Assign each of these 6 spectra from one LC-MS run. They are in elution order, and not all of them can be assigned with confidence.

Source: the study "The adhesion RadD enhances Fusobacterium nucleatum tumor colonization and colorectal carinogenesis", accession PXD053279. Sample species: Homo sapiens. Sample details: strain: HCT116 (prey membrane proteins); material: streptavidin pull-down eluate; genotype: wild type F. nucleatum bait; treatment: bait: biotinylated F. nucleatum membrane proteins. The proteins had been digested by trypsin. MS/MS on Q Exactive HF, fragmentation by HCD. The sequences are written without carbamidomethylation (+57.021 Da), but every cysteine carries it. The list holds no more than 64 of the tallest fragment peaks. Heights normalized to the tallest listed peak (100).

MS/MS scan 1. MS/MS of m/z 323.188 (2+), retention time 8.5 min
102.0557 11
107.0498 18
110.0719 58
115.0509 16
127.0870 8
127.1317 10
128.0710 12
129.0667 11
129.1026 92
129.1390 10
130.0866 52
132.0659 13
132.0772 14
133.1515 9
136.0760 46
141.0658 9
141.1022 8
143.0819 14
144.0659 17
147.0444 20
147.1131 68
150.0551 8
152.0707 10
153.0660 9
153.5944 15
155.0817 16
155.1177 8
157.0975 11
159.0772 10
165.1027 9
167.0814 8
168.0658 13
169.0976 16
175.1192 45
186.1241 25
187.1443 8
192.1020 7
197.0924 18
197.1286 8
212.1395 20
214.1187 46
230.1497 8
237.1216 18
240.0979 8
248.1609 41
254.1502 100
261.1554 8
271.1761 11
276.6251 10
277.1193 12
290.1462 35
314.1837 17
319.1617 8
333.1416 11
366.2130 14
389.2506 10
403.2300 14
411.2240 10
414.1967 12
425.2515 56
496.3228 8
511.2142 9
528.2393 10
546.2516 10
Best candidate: unassigned

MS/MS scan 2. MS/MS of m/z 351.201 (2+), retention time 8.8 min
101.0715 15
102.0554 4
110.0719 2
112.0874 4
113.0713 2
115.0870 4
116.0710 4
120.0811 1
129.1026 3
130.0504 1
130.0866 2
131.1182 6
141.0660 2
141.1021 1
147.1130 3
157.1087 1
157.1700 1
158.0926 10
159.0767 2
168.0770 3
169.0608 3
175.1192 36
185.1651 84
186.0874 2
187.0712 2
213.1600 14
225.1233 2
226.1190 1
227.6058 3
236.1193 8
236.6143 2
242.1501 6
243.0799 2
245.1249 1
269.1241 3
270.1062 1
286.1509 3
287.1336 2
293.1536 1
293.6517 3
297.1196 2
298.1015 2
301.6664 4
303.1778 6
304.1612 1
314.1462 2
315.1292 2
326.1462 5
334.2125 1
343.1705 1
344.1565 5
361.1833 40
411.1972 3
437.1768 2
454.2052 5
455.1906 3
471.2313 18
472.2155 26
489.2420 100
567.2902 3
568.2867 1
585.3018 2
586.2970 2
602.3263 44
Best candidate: VIAGGER
Probability correct: 95%
Calculated mass: 700.3868 Da; Species: Homo sapiens; Order not shown by the fragments: A3-G4
Peak annotations: {"175.12": "y1", "304.16": "y2", "361.18": "y3", "489.24": "y5", "245.12": "y5^2", "602.33": "y6", "301.67": "y6^2", "213.16": "b2", "157.11": "y1-H2O", "158.09": "y1-NH3", "286.15": "y2-H2O", "287.13": "y2-NH3", "343.17": "y3-H2O", "344.16": "y3-NH3", "471.23": "y5-H2O", "472.22": "y5-NH3", "236.12": "y5-H2O^2", "236.61": "y5-NH3^2", "585.30": "y6-NH3", "293.15": "y6-NH3^2", "185.17": "a2", "159.08": "GE-CO internal", "169.06": "GE-H2O internal", "186.09": "AGG internal", "187.07": "GE internal", "242.15": "IAG internal", "315.13": "AGGE internal", "102.06": "imm(E)", "112.09": "imm(R-NH3)"}

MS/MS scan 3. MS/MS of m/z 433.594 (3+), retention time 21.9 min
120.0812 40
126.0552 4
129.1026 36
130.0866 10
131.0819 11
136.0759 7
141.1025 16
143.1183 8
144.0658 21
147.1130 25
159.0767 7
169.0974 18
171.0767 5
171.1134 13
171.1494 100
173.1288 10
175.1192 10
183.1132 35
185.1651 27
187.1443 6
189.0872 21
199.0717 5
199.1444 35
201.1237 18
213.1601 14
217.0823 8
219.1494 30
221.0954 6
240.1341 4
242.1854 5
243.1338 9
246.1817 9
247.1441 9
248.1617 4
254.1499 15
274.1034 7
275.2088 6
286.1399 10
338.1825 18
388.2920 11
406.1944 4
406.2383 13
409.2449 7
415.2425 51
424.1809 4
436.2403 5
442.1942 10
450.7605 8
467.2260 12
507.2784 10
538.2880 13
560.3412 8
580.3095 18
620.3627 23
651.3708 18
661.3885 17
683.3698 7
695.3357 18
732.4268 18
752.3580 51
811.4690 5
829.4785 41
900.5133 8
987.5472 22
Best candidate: VVLSAAATAAPSLK
Probability correct: 90%
Calculated mass: 1297.7606 Da; Species: Homo sapiens; Order not shown by the fragments: A6-L13
Peak annotations: {"147.11": "y1", "829.48": "y9", "415.24": "y9^2", "900.51": "y10", "450.76": "y10^2", "987.55": "y11", "199.14": "b2", "129.10": "y1-H2O", "130.09": "y1-NH3", "242.19": "y2-H2O", "811.47": "y9-H2O", "406.24": "y9-H2O^2", "171.15": "a2", "240.13": "AAP internal"}

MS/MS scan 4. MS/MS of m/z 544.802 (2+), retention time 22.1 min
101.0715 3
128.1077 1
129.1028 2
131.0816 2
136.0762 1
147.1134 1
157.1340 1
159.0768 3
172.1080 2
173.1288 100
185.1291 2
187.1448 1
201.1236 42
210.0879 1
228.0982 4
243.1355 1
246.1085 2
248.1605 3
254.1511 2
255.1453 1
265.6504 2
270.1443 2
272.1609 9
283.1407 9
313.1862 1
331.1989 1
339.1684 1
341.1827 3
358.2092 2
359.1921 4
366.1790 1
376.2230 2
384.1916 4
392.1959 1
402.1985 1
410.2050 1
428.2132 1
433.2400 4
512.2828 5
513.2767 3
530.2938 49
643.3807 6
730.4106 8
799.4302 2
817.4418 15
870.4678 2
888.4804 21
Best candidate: unknown

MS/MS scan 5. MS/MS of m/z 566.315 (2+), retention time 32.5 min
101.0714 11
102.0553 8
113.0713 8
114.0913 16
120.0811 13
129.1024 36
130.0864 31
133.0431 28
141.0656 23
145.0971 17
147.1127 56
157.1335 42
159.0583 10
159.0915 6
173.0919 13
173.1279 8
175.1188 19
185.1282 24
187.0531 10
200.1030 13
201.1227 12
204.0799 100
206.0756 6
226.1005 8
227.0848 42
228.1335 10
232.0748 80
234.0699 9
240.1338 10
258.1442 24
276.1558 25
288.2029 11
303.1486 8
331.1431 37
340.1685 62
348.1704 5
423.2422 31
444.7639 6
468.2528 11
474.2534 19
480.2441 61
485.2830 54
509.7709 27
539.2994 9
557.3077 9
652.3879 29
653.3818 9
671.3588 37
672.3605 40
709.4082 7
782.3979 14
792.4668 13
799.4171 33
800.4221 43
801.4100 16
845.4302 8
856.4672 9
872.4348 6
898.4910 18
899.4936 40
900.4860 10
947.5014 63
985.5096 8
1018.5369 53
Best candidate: LAEETKALEK
Probability correct: 95%
Calculated mass: 1130.6183 Da; Species: Homo sapiens; Order not shown by the fragments: E3-K6, A7-L8
Peak annotations: {"147.11": "y1", "276.16": "y2", "947.50": "y8", "474.25": "y8^2", "1018.54": "y9", "509.77": "y9^2", "185.13": "b2", "672.36": "b6", "856.47": "b8", "985.51": "b9", "129.10": "y1-H2O", "130.09": "y1-NH3", "258.14": "y2-H2O", "157.13": "a2", "557.31": "precursor-H2O^2", "102.06": "imm(E)"}

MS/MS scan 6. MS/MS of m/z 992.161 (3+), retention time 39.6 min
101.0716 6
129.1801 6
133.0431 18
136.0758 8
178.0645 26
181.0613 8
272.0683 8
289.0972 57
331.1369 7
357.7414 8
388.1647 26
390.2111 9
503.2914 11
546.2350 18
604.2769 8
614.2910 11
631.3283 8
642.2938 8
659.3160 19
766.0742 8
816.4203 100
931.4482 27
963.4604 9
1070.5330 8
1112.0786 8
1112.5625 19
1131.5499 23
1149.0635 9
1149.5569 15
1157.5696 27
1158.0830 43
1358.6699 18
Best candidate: unidentified